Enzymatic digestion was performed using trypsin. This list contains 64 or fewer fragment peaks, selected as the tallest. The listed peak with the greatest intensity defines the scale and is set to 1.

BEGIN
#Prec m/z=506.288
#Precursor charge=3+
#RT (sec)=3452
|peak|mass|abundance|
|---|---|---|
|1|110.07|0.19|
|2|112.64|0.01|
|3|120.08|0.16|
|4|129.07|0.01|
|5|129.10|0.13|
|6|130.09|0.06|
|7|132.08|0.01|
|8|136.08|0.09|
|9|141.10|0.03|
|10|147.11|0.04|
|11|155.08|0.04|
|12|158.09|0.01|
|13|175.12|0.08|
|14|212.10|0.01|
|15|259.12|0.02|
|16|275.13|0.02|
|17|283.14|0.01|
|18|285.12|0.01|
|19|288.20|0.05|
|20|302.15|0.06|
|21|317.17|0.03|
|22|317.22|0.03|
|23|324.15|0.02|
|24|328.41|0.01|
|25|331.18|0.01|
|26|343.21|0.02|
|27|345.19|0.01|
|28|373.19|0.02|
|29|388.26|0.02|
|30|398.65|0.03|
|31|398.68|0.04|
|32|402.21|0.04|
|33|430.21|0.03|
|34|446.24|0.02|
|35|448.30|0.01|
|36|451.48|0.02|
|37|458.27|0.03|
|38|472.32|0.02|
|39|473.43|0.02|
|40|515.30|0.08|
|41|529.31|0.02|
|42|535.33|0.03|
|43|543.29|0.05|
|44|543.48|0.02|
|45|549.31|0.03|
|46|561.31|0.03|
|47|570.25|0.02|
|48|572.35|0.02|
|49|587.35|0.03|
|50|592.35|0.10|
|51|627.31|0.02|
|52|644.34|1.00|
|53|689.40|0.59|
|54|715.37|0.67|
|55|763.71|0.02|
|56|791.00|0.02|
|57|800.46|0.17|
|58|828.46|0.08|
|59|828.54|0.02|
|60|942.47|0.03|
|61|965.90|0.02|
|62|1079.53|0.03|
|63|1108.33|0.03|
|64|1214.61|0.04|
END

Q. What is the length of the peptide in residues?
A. It has 15 residues.

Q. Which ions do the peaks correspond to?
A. 120.08: Imm-F; 129.07: internal AG; 129.10: y(1)-H2O; 130.09: y(1)-NH3; 147.11: y(1); 155.08: internal PG; 302.15: internal PGF; 317.22: y(3); 345.19: b(3); 373.19: internal PGFA; 388.26: y(4); 430.21: internal PGFAG; 458.27: b(4); 529.31: b(5); 535.33: y(5); 543.29: internal PGFAGL; 592.35: y(6); 627.31: b(6)-NH3; 644.34: b(6); 689.40: y(7); 715.37: b(7); 800.46: a(8); 828.46: b(8)

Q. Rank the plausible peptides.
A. RTSLADAIPGFAGLK
Confidence: high

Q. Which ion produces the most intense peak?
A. That's b(6) at m/z 644.34, in other words the first 6 residues (RTSLAD), charge 1+.

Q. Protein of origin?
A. non-specific serine/threonine protein kinase (A0A5K4ELN3), residues 575 to 589; the same sequence is also encoded elsewhere (other genes: 1).

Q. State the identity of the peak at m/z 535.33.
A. Identity of m/z 535.33: y(5) - the last 5 residues (FAGLK), charge 1+.